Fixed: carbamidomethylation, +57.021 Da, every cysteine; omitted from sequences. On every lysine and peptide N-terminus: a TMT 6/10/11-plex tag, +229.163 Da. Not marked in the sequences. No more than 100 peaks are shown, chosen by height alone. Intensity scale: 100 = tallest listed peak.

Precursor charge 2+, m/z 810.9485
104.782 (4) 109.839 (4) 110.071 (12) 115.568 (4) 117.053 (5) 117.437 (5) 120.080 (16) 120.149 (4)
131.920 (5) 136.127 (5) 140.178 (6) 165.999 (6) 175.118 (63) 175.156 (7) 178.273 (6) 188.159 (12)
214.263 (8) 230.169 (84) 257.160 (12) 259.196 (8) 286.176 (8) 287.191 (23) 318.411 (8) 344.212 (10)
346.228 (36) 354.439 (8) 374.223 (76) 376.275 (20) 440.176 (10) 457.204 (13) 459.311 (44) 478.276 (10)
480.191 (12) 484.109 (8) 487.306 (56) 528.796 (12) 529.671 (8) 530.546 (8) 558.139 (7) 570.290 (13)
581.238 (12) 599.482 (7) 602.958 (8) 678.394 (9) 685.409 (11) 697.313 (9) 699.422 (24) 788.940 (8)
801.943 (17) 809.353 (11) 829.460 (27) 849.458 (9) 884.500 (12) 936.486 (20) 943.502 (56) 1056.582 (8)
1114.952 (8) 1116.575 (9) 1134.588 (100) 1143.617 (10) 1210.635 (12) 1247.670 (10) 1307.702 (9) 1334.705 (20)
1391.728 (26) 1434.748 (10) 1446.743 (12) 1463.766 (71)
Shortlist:
1. GSLPTSGNISGFVR, probability 0.99
Precursor mass error: -0.6 ppm | Backbone bonds with an ion: 10 of 13 | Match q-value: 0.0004 | From protein: Dual E2 ubiquitin-conjugating enzyme/E3 ubiquitin-protein ligase BIRC6 (Birc6, O88738) | Taxon: Mus musculus | Order not fixed by the main ion series: P4-T5, G11-V13
Interpreted peaks: [(1134.588, "y11"), (230.169, "cleaved tag"), (374.223, "b2"), (175.118, "y1"), (487.306, "b3"), (943.502, "b8"), (459.311, "a3"), (346.228, "a2"), (829.460, "b7"), (287.191, "b1"), (936.486, "y9"), (1334.705, "y13"), (801.943, "parent-H2O²⁺"), (120.080, "imm F"), (457.204, "internal PTSGN"), (570.290, "internal PTSGNI"), (257.160, "y2-NH3"), (685.409, "b5"), (1143.617, "b10"), (1247.670, "y12"), (478.276, "y4"), (1116.575, "y11-H2O"), (678.394, "y6"), (849.458, "y8"), (259.196, "a1"), (1056.582, "b9")]

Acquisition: Sample species: Mus musculus. Conditions of this sample: strain: C57BL/6J; genotype: wild type. Protease for the digest: trypsin. MS/MS acquired on Orbitrap Fusion Lumos.